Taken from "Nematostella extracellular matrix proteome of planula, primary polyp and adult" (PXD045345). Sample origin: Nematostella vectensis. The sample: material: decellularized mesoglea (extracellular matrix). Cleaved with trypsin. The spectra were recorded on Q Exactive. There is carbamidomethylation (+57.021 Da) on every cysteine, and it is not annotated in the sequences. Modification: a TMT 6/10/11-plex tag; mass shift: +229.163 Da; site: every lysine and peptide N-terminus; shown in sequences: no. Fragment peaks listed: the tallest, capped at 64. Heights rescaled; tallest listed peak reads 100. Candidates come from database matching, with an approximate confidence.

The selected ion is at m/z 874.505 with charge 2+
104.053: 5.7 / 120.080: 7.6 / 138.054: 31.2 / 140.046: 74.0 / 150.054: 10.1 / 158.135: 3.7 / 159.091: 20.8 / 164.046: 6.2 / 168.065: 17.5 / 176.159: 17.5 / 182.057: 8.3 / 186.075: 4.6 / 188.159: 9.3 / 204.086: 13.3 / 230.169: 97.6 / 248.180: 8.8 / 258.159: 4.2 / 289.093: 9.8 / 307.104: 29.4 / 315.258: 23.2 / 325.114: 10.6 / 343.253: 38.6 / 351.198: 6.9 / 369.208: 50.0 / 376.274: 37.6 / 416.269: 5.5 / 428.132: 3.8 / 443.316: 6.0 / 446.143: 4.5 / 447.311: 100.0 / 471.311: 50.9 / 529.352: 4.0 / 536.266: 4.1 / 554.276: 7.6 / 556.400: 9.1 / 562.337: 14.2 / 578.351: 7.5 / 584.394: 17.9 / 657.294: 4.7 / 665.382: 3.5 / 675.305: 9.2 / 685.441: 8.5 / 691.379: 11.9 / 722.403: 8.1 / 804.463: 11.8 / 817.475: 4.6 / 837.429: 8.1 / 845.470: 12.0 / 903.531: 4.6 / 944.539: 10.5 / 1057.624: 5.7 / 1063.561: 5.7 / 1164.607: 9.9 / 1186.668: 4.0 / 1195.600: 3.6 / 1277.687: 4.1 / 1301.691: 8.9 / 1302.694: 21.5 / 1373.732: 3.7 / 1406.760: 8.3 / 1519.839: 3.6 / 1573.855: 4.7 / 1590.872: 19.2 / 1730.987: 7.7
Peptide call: LQITCVIEDAK
Estimated probability: 0.99
Modified residues: only the fixed ones
Intensity explained: 50%
Bonds covered: 10 of 10
From protein: Elongation factor 1-delta (NEMVEDRAFT_v1g219557, A7SYL3)
Organism: Nematostella vectensis
Precursor neutral mass: 1746.995 Da
Order taken from the database: none
Assignments: 230.17 is intact tag; 315.26 is a1; 343.25 is b1; 376.27 is y1; 443.32 is a2; 447.31 is y2; 471.31 is b2; 556.40 is a3; 562.34 is y3; 584.39 is b3; 685.44 is b4; 691.38 is y4; 804.46 is y5; 817.48 is a5; 845.47 is b5; 903.53 is y6; 944.54 is b6; 1057.62 is b7; 1063.56 is y7; 1164.61 is y8; 1186.67 is b8; 1277.69 is y9; 1301.69 is b9